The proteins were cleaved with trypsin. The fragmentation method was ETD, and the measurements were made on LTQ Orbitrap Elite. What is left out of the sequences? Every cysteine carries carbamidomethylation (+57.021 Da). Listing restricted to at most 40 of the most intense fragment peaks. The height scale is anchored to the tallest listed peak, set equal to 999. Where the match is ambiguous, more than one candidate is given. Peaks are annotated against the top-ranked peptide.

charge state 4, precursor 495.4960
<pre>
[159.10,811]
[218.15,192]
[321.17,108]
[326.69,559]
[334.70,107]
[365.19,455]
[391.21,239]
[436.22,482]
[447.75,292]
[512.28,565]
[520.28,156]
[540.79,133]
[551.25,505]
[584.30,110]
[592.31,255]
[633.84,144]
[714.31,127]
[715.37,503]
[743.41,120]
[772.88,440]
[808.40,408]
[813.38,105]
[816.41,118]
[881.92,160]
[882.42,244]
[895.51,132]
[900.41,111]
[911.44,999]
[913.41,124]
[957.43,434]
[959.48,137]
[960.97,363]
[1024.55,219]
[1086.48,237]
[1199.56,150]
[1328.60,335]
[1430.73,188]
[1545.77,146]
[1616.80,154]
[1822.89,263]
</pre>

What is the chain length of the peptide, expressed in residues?
17 residues.

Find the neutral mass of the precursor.
1977.955 Da = 4 × (m/z − 1.00728).

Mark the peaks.
911.44,c16++
159.10,z1
512.28,z8++
326.69,z5++
551.25,c5
715.37,z12++
436.22,c4
365.19,c3
772.88,z13++
957.43,c9
808.40,z14++
1328.60,c12
447.75,z7++
882.42,z15++ iso1
391.21,z6++
1086.48,c10
1024.55,z8+H
218.15,c2
1430.73,z12+H
881.92,z15++
1616.80,z14+H
1199.56,c11
1545.77,z13+H
633.84,z11++
540.79,z9++
895.51,z7+H
714.31,c6
900.41,c8
584.30,z10++
813.38,c7

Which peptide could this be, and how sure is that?
ISM[Oxidation]ADYVSGELEHVTRR [confident]

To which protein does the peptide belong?
ATP-dependent 6-phosphofructokinase, liver type (Pfkl, P12382), residues 756 to 772.

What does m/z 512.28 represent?
Ion z8++ is the peak at m/z 512.28: the last 8 residues (ELEHVTRR), charge 2+.

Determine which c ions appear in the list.
c2, c3, c4, c5, c6, c7, c8, c9, c10, c11, c12 and c16.

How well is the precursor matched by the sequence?
The calculated m/z is 495.4967, so the error is -1.5 ppm.